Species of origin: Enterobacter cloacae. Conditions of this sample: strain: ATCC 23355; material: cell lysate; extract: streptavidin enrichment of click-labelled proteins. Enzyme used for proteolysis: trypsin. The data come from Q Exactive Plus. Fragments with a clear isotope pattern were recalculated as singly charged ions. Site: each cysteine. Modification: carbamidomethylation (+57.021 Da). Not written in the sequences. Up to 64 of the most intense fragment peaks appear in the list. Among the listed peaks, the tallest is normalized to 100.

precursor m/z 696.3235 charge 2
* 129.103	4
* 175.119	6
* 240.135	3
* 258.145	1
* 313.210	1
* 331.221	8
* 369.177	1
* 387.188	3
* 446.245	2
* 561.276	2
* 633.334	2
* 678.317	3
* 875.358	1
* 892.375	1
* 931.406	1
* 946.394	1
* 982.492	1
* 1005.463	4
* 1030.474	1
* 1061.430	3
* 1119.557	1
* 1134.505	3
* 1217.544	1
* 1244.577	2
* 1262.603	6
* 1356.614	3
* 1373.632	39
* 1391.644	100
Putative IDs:
1) EKEISEDDDRR, 99%
Modifications: none
Calculated mass: 1390.6325 Da
Error: -0.0 ppm
Matched intensity: 72%
Bond coverage: 8 of 10
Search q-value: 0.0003
Taxon: Enterobacter cloacae
Precursor neutral mass: 1390.632 Da
Annotated peaks: 1391.644: p, 331.221: y2, 1262.603: y10, 175.119: y1, 1005.463: y8, 1061.430: b9, 240.135: b2-H2O, 387.188: b3, 1134.505: y9, 561.276: y4, 446.245: y3, 875.358: y7-NH3, 892.375: y7, 258.145: b2, 946.394: b8, 369.177: b3-H2O, 313.210: y2-H2O